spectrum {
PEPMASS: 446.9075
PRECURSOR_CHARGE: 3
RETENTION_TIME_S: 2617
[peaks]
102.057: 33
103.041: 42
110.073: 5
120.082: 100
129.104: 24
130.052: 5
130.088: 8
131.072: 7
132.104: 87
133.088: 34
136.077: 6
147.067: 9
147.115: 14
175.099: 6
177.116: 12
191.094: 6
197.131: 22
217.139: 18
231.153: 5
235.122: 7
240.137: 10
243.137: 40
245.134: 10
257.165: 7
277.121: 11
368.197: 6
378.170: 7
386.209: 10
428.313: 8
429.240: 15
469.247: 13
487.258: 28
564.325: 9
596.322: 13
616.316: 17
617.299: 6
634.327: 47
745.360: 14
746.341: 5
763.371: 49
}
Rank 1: FGM[Oxidation]MLRPEITK 30%; alternatively FGMM[Oxidation]LRPEITK 30%
Measured neutral mass: 1337.701 Da
Marked peaks for the first candidate: 120.082 (F immonium), 102.057 (E immonium), 129.104 (y1-H2O+), 147.115 (y1+), 596.322 (y10++), 130.088 (y1-NH3+)

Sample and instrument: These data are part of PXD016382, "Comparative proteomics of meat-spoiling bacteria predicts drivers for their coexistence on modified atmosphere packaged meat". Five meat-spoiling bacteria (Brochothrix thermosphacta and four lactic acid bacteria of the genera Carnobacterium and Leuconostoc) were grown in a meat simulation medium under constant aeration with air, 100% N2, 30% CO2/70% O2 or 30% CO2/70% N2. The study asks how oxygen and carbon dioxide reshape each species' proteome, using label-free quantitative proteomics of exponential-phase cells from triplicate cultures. Conditions of this sample: material: bacterial cells; medium: meat simulation medium; time: exponential growth phase. Protease used: trypsin. The spectra come from Q Exactive HF-X, and fragmentation was by HCD.